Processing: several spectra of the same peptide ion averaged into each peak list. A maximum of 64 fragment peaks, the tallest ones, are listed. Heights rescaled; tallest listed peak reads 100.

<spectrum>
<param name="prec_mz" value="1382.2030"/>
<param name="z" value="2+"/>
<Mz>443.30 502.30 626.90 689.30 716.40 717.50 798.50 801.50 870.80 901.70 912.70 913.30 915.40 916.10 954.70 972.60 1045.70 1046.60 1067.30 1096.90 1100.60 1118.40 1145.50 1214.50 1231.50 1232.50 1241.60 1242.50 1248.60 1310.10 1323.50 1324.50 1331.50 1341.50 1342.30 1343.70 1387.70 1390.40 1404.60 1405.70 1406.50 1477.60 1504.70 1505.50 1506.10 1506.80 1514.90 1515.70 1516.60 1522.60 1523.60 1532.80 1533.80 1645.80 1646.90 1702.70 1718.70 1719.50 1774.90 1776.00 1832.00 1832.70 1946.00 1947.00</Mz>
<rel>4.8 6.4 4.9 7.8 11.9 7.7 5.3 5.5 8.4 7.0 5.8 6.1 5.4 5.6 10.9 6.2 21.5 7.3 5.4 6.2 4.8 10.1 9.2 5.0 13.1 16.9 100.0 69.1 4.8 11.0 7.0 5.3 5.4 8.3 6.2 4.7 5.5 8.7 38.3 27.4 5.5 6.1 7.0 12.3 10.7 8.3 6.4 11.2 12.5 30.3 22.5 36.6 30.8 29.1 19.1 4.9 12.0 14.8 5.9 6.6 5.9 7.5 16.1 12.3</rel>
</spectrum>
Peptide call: GAAGFWVENGEIQYPVSEITIAGNLK
Reliability: highly likely
Modifications: none; Formula: C126H191N31O39; Share of listed intensity explained: 75%; Bond coverage: 11 of 25; Order not fixed by the main ion series: G1-V7, P15-V16, S17-I19, T20-I21, A22-K26
Interpreted peaks: 502.30 y5, 689.30 b7, 716.40 y7, 915.40 b9-17, 1045.70 y10, 1046.60 y10 M+1, 1118.40 b11, 1214.50 b12-17, 1231.50 b12, 1241.60 y12, 1242.50 y12 M+1, 1331.50 a13, 1341.50 b13-18, 1342.30 b13-18 M+1, 1387.70 y13-17, 1404.60 y13, 1405.70 y13 M+1, 1504.70 b14-18, 1505.50 b14-17, 1515.70 y14-17, 1516.60 y14-17 M+1, 1522.60 b14, 1523.60 b14 M+1, 1532.80 y14, 1533.80 y14 M+1, 1645.80 y15, 1646.90 y15 M+1, 1718.70 b16, 1719.50 b16 M+1, 1774.90 y16, 1776.00 y16 M+1, 1832.00 y17, 1946.00 y18, 1947.00 y18 M+1

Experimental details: The sample was taken from Escherichia coli. Spectra were acquired by CID fragmentation. The fragment scans are low resolution (about ±0.5 m/z).